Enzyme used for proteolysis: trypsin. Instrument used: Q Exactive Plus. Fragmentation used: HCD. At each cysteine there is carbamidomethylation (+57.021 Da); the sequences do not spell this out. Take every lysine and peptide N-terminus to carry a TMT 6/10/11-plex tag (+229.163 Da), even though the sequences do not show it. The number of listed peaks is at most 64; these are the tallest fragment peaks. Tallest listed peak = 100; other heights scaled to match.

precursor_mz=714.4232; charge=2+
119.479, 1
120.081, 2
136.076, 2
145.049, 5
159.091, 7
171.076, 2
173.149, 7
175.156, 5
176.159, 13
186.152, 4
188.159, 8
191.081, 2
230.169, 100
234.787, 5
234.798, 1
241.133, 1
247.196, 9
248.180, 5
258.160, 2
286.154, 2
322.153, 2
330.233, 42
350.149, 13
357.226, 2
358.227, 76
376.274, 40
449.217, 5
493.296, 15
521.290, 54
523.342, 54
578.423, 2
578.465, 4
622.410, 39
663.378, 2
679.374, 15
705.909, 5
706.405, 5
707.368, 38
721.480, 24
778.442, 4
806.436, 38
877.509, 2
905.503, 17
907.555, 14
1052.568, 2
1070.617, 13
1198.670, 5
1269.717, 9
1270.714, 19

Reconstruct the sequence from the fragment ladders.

Precursor: m/z 714.4232; charge: 2+; neutral mass: 1426.832 Da.

y ions read from the C-terminal end; the starting point is water plus a proton (19.018):
y1 376.274: +357.256 = K(+229.16)
y2 523.342: +147.068 = F
y3 622.410: +99.068 = V
y4 721.480: +99.070 = V
y5 907.555: +186.075 = W
y6 1070.617: +163.062 = Y
Subtract the last y ion from the whole peptide (MH+): 357.22 = Q with the terminal +229.16

b ions, from the N-terminus, starting at a proton (1.007):
b1 358.227: +357.220 = Q with the terminal +229.16
b2 521.290: +163.063 = Y
b3 707.368: +186.078 = W
b4 806.436: +99.068 = V
b5 905.503: +99.067 = V
b6 1052.568: +147.065 = F
Step from the final b ion to the whole peptide (MH+ - H2O): 357.26 = K(+229.16)

QYWVVFK, calculated mass 1426.838 Da, is the peptide that was matched.

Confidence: 0.99
Peak identities:
120.08: imm. F
136.08: imm. Y
159.09: imm. W
230.17: intact tag
258.16: internal WV-CO
286.15: internal WV
322.15: internal YW-CO
330.23: a1
350.15: internal YW
358.23: b1
376.27: y1
449.22: internal YWV
493.30: a2
521.29: b2
523.34: y2
622.41: y3
679.37: a3
705.91: prec-NH3++
706.41: prec-NH3++ isotope
707.37: b3
721.48: y4
778.44: a4
806.44: b4
877.51: a5
905.50: b5
907.56: y5
1052.57: b6
1070.62: y6